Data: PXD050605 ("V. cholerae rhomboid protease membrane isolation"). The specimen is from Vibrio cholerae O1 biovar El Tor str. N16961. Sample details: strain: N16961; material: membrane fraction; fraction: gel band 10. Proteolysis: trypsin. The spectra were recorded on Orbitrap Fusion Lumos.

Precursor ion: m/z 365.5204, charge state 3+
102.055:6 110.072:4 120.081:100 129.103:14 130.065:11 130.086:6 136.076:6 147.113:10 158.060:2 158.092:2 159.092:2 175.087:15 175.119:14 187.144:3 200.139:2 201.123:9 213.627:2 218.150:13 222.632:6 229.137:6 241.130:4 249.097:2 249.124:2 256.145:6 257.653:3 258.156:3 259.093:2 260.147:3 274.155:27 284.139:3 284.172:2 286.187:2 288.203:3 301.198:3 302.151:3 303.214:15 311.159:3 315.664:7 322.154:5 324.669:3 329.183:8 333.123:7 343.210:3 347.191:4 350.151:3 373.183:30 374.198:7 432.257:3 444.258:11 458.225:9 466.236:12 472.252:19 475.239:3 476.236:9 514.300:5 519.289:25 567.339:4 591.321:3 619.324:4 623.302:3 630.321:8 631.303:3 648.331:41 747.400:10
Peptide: TRDVFEEAK
Certainty: 99%
Precursor mass error: -0.9 ppm | Share of listed intensity explained: 47% | Bonds covered: 7 of 8 | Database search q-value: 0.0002 | Source protein: Cyclic GMP-AMP synthase (dncV, Q9KVG7) | Protein positions: 43-51 | Observed mass: 1093.539 Da
Assignments: 102.055 -> immonium E | 120.081 -> immonium F | 129.103 -> y1-H2O | 130.086 -> y1-NH3 | 147.113 -> y1 | 200.139 -> y2-H2O | 201.123 -> y2-NH3 | 218.150 -> y2 | 241.130 -> b2-NH3 | 258.156 -> b2 | 259.093 -> internal EE | 329.183 -> y3-H2O | 347.191 -> y3 | 373.183 -> b3 | 444.258 -> a4 | 458.225 -> y4-H2O | 472.252 -> b4 | 476.236 -> y4 | 619.324 -> b5 | 623.302 -> y5